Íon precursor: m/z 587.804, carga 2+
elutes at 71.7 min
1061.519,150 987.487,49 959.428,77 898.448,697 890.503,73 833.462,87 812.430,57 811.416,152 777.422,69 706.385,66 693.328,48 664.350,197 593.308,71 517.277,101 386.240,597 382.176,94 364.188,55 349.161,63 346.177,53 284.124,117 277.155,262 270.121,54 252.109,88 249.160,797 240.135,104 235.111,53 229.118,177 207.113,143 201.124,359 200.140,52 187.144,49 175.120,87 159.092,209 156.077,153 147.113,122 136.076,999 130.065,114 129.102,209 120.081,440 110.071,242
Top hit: LYSFFMPAAK [0.99]
Elemental formula: C58H83N11O13S; Monoisotopic mass: 1173.5893 Da; Source protein: Ubiquitin-like modifier-activating enzyme 1 (Uba1, Q02053); Residues: 997-1006; Precursor neutral mass: 1173.593 Da
Matched peaks: y1 = 147.11; y4 = 386.24; y5 = 517.28; y6 = 664.35; y7 = 811.42; y8 = 898.45; y9 = 1061.52; b2 = 277.16; b3 = 364.19; y1-H2O = 129.10; y2-H2O = 200.14; y2-NH3 = 201.12; b3-H2O = 346.18; a2 = 249.16; int. PAA = 240.14; int. SFF = 382.18; F immonium = 120.08; Y immonium = 136.08

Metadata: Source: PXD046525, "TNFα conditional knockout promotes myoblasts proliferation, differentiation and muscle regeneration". The sample was prepared from Mus musculus. Sample details: material: primary myoblasts; genotype: floxed control (Tnf flox); time: 2 days differentiation; extract: cytoplasmic protein fraction. Protease for the digest: trypsin. The peptide ions were fragmented by HCD; the mass spectrometer was Orbitrap Exploris 480.